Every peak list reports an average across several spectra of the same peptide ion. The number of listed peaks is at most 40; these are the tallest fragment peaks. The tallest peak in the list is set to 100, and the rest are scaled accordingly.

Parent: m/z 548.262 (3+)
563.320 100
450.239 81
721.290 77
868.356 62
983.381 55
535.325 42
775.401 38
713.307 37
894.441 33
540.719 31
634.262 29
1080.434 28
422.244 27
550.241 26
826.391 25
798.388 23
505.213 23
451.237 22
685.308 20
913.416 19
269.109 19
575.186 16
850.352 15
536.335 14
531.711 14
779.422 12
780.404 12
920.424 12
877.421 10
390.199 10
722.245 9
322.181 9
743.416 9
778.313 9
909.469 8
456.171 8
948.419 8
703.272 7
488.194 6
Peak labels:
b6: 563.32
b5: 450.24
y6: 721.29
y7: 868.36
y8: 983.38
a6: 535.33
b8: 775.40
y9(2+): 540.72
y5: 634.26
y9: 1080.43
a5: 422.24
y4: 505.21
b5 13C: 451.24
y7-H2O: 850.35
a6 13C: 536.34
y9-H2O(2+): 531.71
y3: 390.20
b3: 322.18
y6-H2O: 703.27
y4-NH3: 488.19
Rank 1: HLAGALPDFSEDNEK
Match probability: 99%
Competing matches: -
Modifications: none | Elemental formula: C71H107N19O26 | Theoretical neutral mass: 1641.7635 Da | Share of listed intensity explained: 68%

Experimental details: The material is from Zea mays. Fragmentation was done with CID.